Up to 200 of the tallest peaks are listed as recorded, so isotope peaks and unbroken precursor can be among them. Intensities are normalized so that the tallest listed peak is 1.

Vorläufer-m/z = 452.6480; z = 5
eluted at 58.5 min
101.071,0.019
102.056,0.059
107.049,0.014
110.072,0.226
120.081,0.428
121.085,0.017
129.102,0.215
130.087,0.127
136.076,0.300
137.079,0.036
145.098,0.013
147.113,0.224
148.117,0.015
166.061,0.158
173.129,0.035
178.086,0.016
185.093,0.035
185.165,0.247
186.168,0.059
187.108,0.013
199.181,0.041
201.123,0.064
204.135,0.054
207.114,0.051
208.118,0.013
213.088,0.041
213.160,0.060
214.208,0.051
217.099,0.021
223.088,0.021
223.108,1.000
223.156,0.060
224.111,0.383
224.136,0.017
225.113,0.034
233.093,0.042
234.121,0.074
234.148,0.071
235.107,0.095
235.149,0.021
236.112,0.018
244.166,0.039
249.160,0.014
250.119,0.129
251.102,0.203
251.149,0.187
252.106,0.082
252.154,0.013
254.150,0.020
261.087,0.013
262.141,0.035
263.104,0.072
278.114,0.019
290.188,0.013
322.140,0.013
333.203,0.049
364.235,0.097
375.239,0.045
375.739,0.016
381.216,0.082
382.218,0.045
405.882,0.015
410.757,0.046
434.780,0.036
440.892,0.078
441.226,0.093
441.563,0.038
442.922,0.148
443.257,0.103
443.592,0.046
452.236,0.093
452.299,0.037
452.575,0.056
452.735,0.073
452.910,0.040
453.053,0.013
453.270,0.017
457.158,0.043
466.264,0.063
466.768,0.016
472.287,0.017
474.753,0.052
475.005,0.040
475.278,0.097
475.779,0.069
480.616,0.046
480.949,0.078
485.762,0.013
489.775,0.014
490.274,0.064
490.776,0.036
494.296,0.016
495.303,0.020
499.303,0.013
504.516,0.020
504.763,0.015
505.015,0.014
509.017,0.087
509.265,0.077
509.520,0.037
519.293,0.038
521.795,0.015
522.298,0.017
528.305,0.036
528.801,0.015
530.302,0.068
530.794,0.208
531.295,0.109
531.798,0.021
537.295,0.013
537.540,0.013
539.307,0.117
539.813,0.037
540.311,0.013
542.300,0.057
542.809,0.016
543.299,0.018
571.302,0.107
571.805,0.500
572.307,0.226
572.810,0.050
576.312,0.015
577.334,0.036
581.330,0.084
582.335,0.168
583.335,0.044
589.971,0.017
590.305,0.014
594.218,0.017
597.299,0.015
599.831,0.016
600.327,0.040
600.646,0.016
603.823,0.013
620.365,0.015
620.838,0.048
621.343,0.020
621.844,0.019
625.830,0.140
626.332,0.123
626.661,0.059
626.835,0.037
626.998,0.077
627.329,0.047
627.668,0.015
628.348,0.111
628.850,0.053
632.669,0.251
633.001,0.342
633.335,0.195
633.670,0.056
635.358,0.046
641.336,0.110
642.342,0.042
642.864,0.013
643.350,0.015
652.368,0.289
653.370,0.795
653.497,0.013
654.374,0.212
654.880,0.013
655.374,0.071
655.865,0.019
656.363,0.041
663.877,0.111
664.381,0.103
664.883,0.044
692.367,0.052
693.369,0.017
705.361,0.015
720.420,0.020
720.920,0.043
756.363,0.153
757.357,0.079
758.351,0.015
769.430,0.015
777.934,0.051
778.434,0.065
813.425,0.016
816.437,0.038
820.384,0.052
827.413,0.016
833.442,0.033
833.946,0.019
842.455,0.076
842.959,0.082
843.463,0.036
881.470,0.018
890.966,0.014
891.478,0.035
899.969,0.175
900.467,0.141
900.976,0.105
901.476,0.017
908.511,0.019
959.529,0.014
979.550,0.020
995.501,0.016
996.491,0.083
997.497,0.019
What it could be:
* LIHPDEDISLEERRAQLPK, probability 99%
Precursor mass error: +0.8 ppm
Explained intensity: 24%
Backbone bonds with an ion: 11 of 18
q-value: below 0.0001
Precursor neutral mass: 2258.204 Da
Order taken from the database: L1-H3, L10-E11, R13-L17
Ions assigned: 147.11 -> y1; 244.17 -> y2; 434.78 -> y7(2+); 290.19 -> y7(3+); 499.30 -> y8(2+); 333.20 -> y8(3+); 620.37 -> y10(2+); 663.88 -> y11(2+); 442.92 -> y11(3+); 720.42 -> y12(2+); 480.62 -> y12(3+); 777.93 -> y13(2+); 842.46 -> y14(2+); 899.97 -> y15(2+); 632.67 -> y16(3+); 364.24 -> b3; 576.31 -> b5; 705.36 -> b6; 820.38 -> b7; 129.10 -> y1-H2O; 130.09 -> y1-NH3; 890.97 -> y15-H2O(2+); 199.18 -> a2; 101.07 -> Q immonium; 102.06 -> E immonium; 110.07 -> H immonium; 148.12 -> y1 13C; 443.26 -> y11(3+) 13C; 443.59 -> y11(3+) 13C2; 480.95 -> y12(3+) 13C; 633.00 -> y16(3+) 13C; 633.34 -> y16(3+) 13C2; 633.67 -> y16(3+) 13C3; 664.38 -> y11(2+) 13C; 664.88 -> y11(2+) 13C2; 778.43 -> y13(2+) 13C; 842.96 -> y14(2+) 13C; 843.46 -> y14(2+) 13C2; 900.47 -> y15(2+) 13C; 900.98 -> y15(2+) 13C2; 901.48 -> y15(2+) 13C3
Probable co-eluting peptide: SYASLFSK (2+), giving 251.10 -> b2; 322.14 -> b3; 381.22 -> y3; 494.30 -> y4; 581.33 -> y5; 652.37 -> y6

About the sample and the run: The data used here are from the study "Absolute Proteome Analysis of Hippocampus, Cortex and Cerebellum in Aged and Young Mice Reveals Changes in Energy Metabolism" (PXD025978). The sample is from Mus musculus. Sample conditions: strain: C57BL/10J; extract: SDS lysate, MED FASP LysC and trypsin digest. Digestion enzyme: trypsin. Spectra were recorded on Q Exactive HF using HCD fragmentation.